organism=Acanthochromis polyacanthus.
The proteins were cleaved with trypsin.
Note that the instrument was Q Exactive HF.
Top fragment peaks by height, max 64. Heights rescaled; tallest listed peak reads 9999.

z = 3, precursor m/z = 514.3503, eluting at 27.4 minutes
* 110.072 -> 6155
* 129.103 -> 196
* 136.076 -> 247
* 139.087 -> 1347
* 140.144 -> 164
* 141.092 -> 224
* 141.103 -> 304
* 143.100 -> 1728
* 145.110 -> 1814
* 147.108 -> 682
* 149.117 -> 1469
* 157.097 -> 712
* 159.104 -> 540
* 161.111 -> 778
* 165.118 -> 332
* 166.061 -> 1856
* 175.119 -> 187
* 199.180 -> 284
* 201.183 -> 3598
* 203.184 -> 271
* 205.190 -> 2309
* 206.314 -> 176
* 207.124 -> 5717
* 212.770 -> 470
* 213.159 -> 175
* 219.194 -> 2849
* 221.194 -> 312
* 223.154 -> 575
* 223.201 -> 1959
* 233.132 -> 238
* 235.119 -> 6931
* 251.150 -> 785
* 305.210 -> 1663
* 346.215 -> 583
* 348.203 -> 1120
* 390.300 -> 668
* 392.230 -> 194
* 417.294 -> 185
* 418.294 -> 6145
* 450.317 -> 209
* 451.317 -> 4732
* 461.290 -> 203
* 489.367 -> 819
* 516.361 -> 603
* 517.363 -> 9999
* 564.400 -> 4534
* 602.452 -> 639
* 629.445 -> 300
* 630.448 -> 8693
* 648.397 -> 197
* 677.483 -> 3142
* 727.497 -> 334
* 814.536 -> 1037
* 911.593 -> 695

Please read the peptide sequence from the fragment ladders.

The precursor at m/z 514.3503, charge 3+, has a neutral mass of 1540.029 Da.

y series, reading in from the C-terminus, initial value water plus a proton (19.018):
y1 451.317: +432.299 = K(+304.21)
y2 564.400: +113.083 = L/I
y3 677.483: +113.083 = L/I
y4 814.536: +137.053 = H
y5 911.593: +97.057 = P
Remainder from the last y ion to MH+: 629.44 = a gap that this step does not resolve

Here is the b series, read from the N-terminus and starting from a proton (1.007):
b1 418.294: +417.287 = L/I with the terminal +304.21
b2 517.363: +99.069 = V
b3 630.448: +113.085 = L/I
b4 727.497: +97.049 = P

matched_peptide = [+304.2054]-LVIPHLLK[+304.2054]; calculated_mass = 1540.033 Da. These steps cannot tell L from I.

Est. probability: 99%
Peaks accounted for: 517.363 = b2, 630.448 = b3, 235.119 = int. PH, 110.072 = imm. H, 418.294 = b1, 207.124 = int. PH-28, 451.317 = y1, 564.400 = y2, 677.483 = y3, 305.210 = tag ion, 348.203 = int. IPH, 814.536 = y4, 489.367 = a2, 251.150 = int. HL, 911.593 = y5, 390.300 = a1, 602.452 = a3, 223.154 = int. HL-28, 727.497 = b4, 213.159 = int. VI